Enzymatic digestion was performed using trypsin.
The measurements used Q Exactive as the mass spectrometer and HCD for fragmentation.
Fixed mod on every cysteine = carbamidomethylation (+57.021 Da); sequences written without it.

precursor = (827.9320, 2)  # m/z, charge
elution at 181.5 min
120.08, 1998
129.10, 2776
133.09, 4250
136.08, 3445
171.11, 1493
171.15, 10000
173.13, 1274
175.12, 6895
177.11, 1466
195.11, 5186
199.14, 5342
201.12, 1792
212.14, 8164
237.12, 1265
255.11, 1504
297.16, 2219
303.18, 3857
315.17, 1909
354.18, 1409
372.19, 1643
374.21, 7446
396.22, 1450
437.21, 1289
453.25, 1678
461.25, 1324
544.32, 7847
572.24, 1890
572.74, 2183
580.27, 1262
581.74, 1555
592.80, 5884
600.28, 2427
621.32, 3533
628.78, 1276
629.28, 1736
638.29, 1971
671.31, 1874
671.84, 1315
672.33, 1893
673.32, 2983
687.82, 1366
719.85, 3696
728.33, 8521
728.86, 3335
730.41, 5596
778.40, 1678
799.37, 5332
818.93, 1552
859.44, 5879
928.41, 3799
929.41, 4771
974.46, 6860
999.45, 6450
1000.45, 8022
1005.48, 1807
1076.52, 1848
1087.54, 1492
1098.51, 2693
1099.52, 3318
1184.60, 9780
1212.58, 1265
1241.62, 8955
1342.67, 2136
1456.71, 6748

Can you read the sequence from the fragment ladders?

The 2+ precursor ion, m/z 827.9320, has neutral mass 1653.849 Da.

Series: y; read from: C-terminus; start: water plus a proton (19.018):
y1 175.12: +156.10 = R
y? 303.18: +128.06 = a gap that may be Q, or A + G (this step gives no order)
y? 374.21: +71.03 = A
y? 544.32: +170.11 = a gap that may be A + V, or G + L/I (this step gives no order)
y? 859.44: +315.12 = a gap that may be E + W (this step gives no order)
y? 974.46: +115.02 = D
y? 1087.54: +113.08 = L/I
y? 1184.60: +97.06 = P
y? 1241.62: +57.02 = G
y? 1342.67: +101.05 = T
y? 1456.71: +114.04 = tentatively N, or G + G
What is left from the last y ion to MH+: 198.15 = tentatively V + V

Partial sequence: <gap 198.15><gap 114.04>TGPLD<gap 315.12><gap 170.11>A<gap 128.06>R. L is written for L/I.

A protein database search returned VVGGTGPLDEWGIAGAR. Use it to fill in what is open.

The gap of 198.15 is VV, calculated 198.137.
The gap of 114.04 is GG, calculated 114.043.
The gap of 315.12 is EW, calculated 315.122.
The gap of 170.11 is GI, calculated 170.106.
The gap of 128.06 is GA, calculated 128.059.
Peptide mass: 1653.847 Da (calculated).

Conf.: confident
Peak assignments:
mz,ion
175.12,y1
303.18,y3
374.21,y4
544.32,y6
859.44,y8
974.46,y9
1087.54,y10
1184.60,y11
592.80,y11^2+
1241.62,y12
621.32,y12^2+
1342.67,y13
671.84,y13^2+
1456.71,y15
728.86,y15^2+
778.40,y16^2+
199.14,b2
719.85,y15-H2O^2+
396.22,b5-H2O
453.25,b6-H2O
171.15,a2
171.11,int(GI)
315.17,int(VGGT)